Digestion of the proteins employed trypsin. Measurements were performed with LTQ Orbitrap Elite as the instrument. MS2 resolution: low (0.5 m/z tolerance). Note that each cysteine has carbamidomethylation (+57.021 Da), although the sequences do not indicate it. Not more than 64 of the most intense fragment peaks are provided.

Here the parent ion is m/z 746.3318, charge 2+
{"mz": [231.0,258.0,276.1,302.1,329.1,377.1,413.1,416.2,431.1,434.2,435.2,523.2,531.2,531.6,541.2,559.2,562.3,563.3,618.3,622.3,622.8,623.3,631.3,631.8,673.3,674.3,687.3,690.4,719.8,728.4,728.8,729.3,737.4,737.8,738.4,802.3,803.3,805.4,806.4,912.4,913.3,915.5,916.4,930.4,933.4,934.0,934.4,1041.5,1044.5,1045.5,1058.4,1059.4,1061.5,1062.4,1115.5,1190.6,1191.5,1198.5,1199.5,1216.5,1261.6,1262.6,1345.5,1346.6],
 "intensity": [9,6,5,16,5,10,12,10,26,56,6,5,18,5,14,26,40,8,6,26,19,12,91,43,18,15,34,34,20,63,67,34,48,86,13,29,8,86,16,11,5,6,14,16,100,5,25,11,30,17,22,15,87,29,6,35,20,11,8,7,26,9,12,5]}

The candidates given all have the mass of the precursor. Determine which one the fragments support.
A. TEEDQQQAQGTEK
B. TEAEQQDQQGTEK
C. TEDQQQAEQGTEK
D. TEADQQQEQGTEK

B = TEAEQQDQQGTEK. Matched b and y ions: 12 for A, 23 for B, 12 for C and 15 for D.

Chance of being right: 99%
Matched peaks: y2 276.1, y3 377.1, y4 434.2, y5 562.3, y6 690.4, y7 805.4, y8 933.4, y9 1061.5, y10 1190.6, y11 1261.6, y11++ 631.3, b2 231.0, b3 302.1, b4 431.1, b5 559.2, b6 687.3, b7 802.3, b8 930.4, b9 1058.4, b10 1115.5, b11 1216.5, b12 1345.5, y4-H2O 416.2, y6-NH3 673.3, y8-H2O 915.5, y8-NH3 916.4, y9-NH3 1044.5, y11-H2O++ 622.3, b4-H2O 413.1, b5-H2O 541.2, b8-H2O 912.4, b9-NH3 1041.5, b11-H2O 1198.5, a5 or y9++ 531.2, precursor-H2O++ 737.8, y4 M+1 435.2, y5 M+1 563.3, b7 M+1 803.3, y7 M+1 806.4, y9-NH3 M+1 1045.5, b9 M+1 1059.4, y9 M+1 1062.4, y10 M+1 1191.5, y11 M+1 1262.6, b12 M+1 1346.6